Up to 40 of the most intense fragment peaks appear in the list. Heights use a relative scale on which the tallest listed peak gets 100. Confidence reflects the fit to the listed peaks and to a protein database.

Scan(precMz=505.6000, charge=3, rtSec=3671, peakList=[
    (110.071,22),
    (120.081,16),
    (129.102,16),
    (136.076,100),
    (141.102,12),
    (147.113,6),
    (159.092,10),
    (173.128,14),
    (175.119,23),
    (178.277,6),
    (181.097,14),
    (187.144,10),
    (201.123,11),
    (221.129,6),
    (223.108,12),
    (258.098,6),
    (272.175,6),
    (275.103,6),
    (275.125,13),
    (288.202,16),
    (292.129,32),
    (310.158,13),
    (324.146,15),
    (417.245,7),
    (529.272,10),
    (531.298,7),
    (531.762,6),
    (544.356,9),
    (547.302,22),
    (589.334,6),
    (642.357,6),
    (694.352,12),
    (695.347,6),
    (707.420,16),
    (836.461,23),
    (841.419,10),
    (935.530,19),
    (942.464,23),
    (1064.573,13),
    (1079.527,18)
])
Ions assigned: y1 +R 175.119 | y4 +LQK 544.356 | y5 +Y 707.420 | y6 +E 836.461 | y7 +V 935.530 | y8 +E 1064.573 | y9^2 +L 589.334 | a2 223.108 | imm Y 136.076
Ranked matches:
#1 YSSLEVEYLQKR | very strong
Matched intensity: 37% | Backbone bonds with an ion: 7 of 11 | Observed mass: 1513.778 Da | Residues the ladder does not order: Y1-S3, L9-K11

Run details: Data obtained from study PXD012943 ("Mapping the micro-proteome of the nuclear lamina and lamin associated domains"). This sample is of Mus musculus origin. Nuclei isolated, lysed in urea, trypsin digested, biotinylated peptides enriched with anti-biotin antibody (BioSITe), C18 desalted; nanoLC-MS/MS on Orbitrap Fusion Lumos, 95 min gradient, HCD. enzyme=trypsin. Which fragmentation method? HCD.